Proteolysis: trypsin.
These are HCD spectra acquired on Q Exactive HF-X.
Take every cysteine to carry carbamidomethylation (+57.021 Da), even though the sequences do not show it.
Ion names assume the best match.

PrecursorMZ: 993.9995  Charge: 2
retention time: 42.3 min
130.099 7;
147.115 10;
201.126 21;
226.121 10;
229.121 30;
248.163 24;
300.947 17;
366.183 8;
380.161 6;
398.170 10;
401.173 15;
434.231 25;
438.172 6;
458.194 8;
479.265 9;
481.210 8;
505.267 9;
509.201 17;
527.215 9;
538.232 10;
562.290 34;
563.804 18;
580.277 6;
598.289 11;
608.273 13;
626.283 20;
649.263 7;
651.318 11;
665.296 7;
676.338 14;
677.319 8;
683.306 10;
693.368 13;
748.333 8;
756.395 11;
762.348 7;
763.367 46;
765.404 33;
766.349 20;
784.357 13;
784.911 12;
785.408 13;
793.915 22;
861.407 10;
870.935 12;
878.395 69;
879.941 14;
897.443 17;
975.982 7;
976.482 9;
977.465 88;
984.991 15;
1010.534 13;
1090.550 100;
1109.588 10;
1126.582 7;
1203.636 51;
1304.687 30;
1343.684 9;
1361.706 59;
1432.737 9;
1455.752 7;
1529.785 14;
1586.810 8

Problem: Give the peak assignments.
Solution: [(147.115, "y(1)"), (248.163, "y(2)"), (434.231, "y(4)"), (505.267, "y(5)"), (562.290, "y(6)"), (676.338, "y(7)"), (763.367, "y(8)"), (878.395, "y(9)"), (977.465, "y(10)"), (1090.550, "y(11)"), (1203.636, "y(12)"), (1304.687, "y(13)"), (1361.706, "y(14)"), (1432.737, "y(15)"), (1529.785, "y(16)"), (765.404, "y(16)^2"), (1586.810, "y(17)"), (793.915, "y(17)^2"), (879.941, "y(19)^2"), (229.121, "b(2)"), (401.173, "b(4)"), (458.194, "b(5)"), (626.283, "b(7)"), (683.306, "b(8)"), (784.357, "b(9)"), (897.443, "b(10)"), (1010.534, "b(11)"), (1109.588, "b(12)"), (756.395, "y(16)-H2O^2"), (784.911, "y(17)-H2O^2"), (785.408, "y(17)-NH3^2"), (870.935, "y(19)-H2O^2"), (608.273, "b(7)-H2O"), (665.296, "b(8)-H2O"), (766.349, "b(9)-H2O"), (201.126, "a(2)"), (598.289, "a(7)"), (984.991, "parent-H2O^2"), (226.121, "int(GPA)")]

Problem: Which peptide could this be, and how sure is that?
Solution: VEGDGPAGTIIVDSNGAGETK
Conf.: confident
Runners-up: none close